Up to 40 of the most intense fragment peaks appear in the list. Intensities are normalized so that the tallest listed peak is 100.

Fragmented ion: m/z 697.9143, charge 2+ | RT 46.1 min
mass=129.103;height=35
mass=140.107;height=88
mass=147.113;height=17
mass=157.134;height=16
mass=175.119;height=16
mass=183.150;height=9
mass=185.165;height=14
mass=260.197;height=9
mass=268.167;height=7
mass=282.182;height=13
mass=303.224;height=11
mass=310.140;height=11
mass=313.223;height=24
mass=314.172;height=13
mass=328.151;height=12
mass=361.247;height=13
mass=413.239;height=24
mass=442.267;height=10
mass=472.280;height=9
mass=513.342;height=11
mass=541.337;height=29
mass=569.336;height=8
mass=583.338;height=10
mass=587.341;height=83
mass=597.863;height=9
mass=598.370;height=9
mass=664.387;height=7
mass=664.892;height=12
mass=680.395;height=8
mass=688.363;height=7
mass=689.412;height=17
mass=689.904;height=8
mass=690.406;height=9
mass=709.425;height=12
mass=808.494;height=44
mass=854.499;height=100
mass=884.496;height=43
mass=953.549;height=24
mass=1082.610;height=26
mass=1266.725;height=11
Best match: KK(prop)EVPAVPETLK
Conf.: 85%
Molecular formula: C64H111N15O19
Theoretical neutral mass: 1393.8181 Da
Precursor error: -2.9 ppm
Bonds covered: 9 of 11
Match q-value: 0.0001
Protein: Large ribosomal subunit protein uL30 (RPL7, P18124)
Position in protein: 8-19
Assignments:
m/z 129.103: y1-H2O
m/z 147.113: y1
m/z 260.197: y2
m/z 268.167: internal VPA
m/z 310.140: internal PET-H2O
m/z 313.223: b2
m/z 314.172: internal K(prop)E
m/z 328.151: internal PET
m/z 361.247: y3
m/z 413.239: internal K(prop)EV
m/z 442.267: b3
m/z 472.280: y4-H2O
m/z 513.342: a4
m/z 541.337: b4
m/z 569.336: y5-H2O
m/z 587.341: y5
m/z 709.425: b6
m/z 808.494: b7
m/z 854.499: y8
m/z 1082.610: y10
m/z 1266.725: y11

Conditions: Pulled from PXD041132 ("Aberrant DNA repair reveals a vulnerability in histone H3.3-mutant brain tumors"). Taxonomy: Homo sapiens. Recorded for this sample: strain: U2OS; material: cells (histone gel bands from total extract). Digestion was done with trypsin. The mass spectrometer used was Q Exactive HF, with HCD as the fragmentation method.